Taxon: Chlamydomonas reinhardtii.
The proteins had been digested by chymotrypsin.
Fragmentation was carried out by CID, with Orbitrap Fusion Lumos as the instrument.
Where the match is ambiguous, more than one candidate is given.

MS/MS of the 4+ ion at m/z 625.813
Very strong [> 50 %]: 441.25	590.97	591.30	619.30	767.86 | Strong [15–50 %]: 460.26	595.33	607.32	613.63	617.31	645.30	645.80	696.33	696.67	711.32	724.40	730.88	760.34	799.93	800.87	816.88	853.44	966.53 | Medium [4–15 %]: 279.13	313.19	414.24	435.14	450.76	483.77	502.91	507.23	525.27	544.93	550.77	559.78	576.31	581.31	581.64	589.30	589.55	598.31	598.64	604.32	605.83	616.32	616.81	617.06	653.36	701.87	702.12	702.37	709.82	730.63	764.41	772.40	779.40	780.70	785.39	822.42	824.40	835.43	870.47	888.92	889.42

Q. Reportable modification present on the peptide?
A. Yes. Modification(s): carbamidomethylation on C8.

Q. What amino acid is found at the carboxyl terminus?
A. F, phenylalanine.

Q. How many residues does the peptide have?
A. A total of 21 residues.

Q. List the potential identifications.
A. RKEPNFKC[Carbamidomethyl]DDMIIEAKKGSSF, probability 99%

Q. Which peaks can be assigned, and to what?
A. y5 at 525.27; y6 at 653.36; y7 at 724.40; y8 at 853.44; y9 at 966.53; y9++ at 483.77; y11++ at 605.83; y14++ at 800.87; y18+++ at 696.33; b3 at 414.24; b7++ at 450.76; b10++ at 645.80; b11++ at 711.32; b12++ at 767.86; b13++ at 824.40; b14++ at 888.92; y8-H2O at 835.43; y18+++ isotope at 696.67; b14++ isotope at 889.42

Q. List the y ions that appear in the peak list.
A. y5, y6, y7, y8, y9, y11, y14 and y18.

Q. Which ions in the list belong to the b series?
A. b3, b7, b10, b11, b12, b13 and b14.